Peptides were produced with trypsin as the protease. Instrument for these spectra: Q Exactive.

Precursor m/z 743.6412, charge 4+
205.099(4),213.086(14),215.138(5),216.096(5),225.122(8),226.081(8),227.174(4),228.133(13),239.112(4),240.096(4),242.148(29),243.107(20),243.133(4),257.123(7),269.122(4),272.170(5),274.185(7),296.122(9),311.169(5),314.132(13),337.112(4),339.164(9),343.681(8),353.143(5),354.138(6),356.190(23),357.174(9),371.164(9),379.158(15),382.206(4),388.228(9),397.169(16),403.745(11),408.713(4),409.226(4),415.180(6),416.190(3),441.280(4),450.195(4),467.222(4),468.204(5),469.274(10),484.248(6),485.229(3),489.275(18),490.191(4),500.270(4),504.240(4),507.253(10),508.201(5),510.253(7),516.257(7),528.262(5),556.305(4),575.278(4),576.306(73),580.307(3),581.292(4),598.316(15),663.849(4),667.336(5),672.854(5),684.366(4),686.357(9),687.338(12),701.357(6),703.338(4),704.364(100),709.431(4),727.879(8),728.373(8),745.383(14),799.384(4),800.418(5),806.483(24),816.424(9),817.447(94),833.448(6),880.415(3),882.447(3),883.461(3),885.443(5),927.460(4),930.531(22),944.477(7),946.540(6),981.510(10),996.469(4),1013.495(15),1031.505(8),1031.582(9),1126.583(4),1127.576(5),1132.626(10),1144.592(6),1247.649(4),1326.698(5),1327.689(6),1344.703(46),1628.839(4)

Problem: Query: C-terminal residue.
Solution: R = arginine.

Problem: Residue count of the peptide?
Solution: Residue count: 26.

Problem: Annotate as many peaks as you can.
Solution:
213.086: internal PD
215.138: internal TI
216.096: internal QS
225.122: b2-17
227.174: internal LL
228.133: internal NL
242.148: b2
243.107: internal QN
243.133: internal LE
257.123: internal QQ
274.185: y2
296.122: internal PDT-18
314.132: internal PDT
339.164: b3-17
343.681: y6-18^2
356.190: b3
357.174: internal NLE
371.164: internal NQQ
388.228: y3
409.226: y7^2
415.180: internal PDTT
441.280: a4
469.274: b4
484.248: internal LNQQ
485.229: internal QNLE
489.275: y4
504.240: internal NLEF
528.262: internal PDTTI
576.306: y5
580.307: b5-18
581.292: b5-17
598.316: b5
663.849: y12-18^2
672.854: y12^2
686.357: y6-18
687.338: y6-17
704.364: y6
727.879: y13-18^2
728.373: y13-17^2
745.383: b6
800.418: y7-17
816.424: b7
817.447: y7
927.460: b8-17
930.531: y8
944.477: b8
1013.495: b9-18
1031.505: b9
1031.582: y9
1126.583: b10-18
1127.576: b10-17
1132.626: y10
1144.592: b10
1247.649: y11
1326.698: y12-18
1344.703: y12

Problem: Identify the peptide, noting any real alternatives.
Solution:
1) LQNLEFAQSLLNQQPDTTIIQSTNVR (0.99)